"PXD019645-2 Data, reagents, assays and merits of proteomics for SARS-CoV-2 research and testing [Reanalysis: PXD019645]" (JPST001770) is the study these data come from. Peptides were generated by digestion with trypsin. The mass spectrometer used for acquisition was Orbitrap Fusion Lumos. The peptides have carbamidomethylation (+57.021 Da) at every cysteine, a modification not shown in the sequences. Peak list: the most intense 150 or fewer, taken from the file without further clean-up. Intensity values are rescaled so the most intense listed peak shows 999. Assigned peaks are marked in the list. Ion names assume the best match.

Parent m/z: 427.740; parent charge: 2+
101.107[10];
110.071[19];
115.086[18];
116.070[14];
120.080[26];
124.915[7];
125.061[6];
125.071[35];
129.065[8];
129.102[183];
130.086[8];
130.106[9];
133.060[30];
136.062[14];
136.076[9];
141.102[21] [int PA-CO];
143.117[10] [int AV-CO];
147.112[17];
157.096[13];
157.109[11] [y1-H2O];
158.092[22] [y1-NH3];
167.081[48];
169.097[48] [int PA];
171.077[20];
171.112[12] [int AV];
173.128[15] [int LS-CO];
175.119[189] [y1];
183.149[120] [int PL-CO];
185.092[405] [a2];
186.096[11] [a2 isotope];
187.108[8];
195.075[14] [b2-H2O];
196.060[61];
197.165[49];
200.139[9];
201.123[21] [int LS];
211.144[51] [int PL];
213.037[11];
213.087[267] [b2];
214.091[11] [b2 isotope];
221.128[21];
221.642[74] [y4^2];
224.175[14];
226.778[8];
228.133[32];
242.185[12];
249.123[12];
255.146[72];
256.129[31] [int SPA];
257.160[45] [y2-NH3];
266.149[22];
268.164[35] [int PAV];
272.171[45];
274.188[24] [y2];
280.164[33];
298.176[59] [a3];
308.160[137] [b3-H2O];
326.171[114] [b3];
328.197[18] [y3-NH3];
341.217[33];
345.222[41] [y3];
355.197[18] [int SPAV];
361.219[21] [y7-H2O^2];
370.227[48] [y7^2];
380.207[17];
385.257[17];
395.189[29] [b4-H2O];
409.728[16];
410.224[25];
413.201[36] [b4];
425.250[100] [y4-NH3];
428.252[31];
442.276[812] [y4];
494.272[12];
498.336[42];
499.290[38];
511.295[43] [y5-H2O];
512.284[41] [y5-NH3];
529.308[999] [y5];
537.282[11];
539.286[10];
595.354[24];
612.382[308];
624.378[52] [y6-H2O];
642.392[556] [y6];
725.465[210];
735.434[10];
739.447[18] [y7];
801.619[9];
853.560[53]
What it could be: {"DPLSPAVR": 0.99}
PTMs: none
Chemical formula: C37H63N11O12
Matched intensity: 72%
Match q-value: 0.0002
Observed mass: 853.465 Da
Residues whose order the peaks leave open: none